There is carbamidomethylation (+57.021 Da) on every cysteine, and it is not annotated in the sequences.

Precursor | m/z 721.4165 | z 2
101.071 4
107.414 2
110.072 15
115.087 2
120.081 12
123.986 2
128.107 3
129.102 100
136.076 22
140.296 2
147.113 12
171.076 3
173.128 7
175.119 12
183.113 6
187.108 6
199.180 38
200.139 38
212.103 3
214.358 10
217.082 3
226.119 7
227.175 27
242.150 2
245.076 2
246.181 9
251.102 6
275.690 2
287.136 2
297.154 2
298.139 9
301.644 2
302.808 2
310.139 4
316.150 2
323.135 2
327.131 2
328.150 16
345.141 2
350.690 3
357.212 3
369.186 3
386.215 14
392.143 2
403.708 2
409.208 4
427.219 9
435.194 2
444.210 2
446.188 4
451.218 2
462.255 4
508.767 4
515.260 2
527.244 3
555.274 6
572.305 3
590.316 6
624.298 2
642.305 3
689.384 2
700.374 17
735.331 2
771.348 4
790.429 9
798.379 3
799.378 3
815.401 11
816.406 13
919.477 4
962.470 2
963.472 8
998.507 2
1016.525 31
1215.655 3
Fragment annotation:
  147.11 y1 +K
  246.18 y2 +V
  462.26 y4 +SE
  590.32 y5 +Q
  689.38 y6 +V
  790.43 y7 +T
  919.48 y8 +E
  1016.53 y9 +P
  508.77 y9^2
  1215.66 y11 +AK
  227.18 b2 +LI
  129.10 y1-H2O
  357.21 y3-H2O
  572.31 y5-H2O
  998.51 y9-H2O
  199.18 a2
  298.14 internal SEV-H2O
  310.14 internal PET-H2O
  316.15 internal SEV
  327.13 internal QSE-H2O
  328.15 internal PET
  345.14 internal QSE
  427.22 internal PETV
  444.21 internal VQSE
  555.27 internal PETVQ
  642.31 internal PETVQS
  101.07 immonium Q
Proposed peptide: LIAKPETVQSEVK
Confidence: 99%
Modified residues: none
Chemical formula: C64H112N16O21
Calculated monoisotopic mass: 1440.8188 Da
Mass error: -0.2 ppm
Intensity explained: 53%
Bond coverage: 9 of 12
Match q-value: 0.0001
From protein: Chromatin structure-remodeling complex subunit RSC4 (RSC4, Q02206)
Residues: 387-399
Species: Saccharomyces cerevisiae
Order taken from the database: A3-K4, S10-E11

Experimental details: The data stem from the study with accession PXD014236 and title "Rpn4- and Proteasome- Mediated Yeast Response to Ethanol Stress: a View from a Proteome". The sample material stems from Saccharomyces cerevisiae. Baker's yeast strains (wild type, RPN4 deletion, and reduced-proteasome PRE1 promoter mutant) were exposed briefly to ethanol. The proteomes were compared to see how the ubiquitin-proteasome system and Rpn4 shape the ethanol stress response. Sample details: medium: YPD. Protease used: trypsin. Which instrument? Q Exactive HF.